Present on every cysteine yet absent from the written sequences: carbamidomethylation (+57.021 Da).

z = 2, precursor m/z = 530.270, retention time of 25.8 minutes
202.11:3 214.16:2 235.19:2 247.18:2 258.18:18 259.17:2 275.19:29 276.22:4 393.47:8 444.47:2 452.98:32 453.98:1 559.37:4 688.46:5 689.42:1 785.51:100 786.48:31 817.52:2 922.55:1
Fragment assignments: 785.51 is y7, 452.98 is y8-H2O^2, 786.48 is y7+i, 275.19 is b2, 258.18 is b2-NH3, 393.47 is y7^2, 688.46 is y6, 559.37 is y5, 247.18 is a2, 689.42 is y6+i
Sequences that fit:
#1 HHPESSIPR, 0.99
PTMs: none
Formula: C45H70N16O14
Theoretical neutral mass: 1058.5257 Da
Source protein: Pirin (B9G79_12585, A0A1Z3NA49)
Location: 142-150
Species: Bdellovibrio bacteriovorus
Order taken from the database: S5-R9

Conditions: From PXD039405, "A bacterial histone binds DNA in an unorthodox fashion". Conditions of this sample: organism: Bdellovibrio bacteriovorus; material: cells; extract: sucrose gradient top fraction (soluble cytosolic proteins); method: LTQ Orbitrap Velos, CID, 120 min stepped gradient. The proteins were cleaved with trypsin. Note that fragmentation was by CID. The fragment scans are low resolution (about ±0.5 m/z).